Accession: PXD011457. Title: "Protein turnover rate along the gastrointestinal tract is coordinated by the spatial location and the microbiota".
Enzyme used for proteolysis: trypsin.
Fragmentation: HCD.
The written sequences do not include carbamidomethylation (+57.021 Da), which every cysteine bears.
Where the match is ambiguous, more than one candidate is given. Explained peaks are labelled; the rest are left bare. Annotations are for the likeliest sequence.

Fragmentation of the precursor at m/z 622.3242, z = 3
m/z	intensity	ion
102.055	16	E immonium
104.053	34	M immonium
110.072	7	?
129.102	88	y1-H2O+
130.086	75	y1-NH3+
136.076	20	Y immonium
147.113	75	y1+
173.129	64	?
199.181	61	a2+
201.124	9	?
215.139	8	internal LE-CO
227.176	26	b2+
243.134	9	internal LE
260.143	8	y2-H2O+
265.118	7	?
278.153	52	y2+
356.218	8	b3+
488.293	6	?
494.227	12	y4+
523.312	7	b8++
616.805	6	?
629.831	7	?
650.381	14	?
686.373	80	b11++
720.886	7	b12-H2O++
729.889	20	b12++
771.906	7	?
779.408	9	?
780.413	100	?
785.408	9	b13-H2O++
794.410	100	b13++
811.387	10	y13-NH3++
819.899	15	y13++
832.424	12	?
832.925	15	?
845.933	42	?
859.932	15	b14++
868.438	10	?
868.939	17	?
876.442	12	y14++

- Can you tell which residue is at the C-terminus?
  Lysine [K].

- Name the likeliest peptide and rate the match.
  1) LLEYLRTRPNDSEMK | 99%